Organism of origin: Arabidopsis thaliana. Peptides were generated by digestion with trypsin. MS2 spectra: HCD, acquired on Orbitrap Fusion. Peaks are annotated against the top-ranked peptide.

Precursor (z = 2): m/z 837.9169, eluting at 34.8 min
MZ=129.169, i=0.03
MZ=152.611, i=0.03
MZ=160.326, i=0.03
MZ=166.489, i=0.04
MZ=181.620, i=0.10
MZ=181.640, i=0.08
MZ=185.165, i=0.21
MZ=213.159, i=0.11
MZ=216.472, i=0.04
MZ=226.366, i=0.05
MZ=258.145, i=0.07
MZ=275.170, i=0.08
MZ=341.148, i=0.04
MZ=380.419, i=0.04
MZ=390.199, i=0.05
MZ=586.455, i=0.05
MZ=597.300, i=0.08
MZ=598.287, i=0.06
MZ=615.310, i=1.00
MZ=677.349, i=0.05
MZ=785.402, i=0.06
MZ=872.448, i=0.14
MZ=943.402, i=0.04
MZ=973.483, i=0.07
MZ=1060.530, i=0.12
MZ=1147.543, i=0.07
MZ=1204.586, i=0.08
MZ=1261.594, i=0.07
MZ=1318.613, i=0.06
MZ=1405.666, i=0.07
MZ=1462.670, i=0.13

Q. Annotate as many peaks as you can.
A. 615.310 b(8); 185.165 a(2); 872.448 y(8); 1462.670 y(16); 1060.530 b(13); 213.159 b(2); 275.170 y(2); 597.300 b(8)-18; 1204.586 y(12); 973.483 y(9); 1147.543 y(11); 1405.666 y(15); 258.145 y(2)-17; 1261.594 y(13); 598.287 y(5)-17; 1318.613 y(14); 785.402 y(7); 390.199 y(3); 341.148 internal-PQD

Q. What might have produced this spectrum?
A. VLGSGGGSSTSGLPQDQK 99%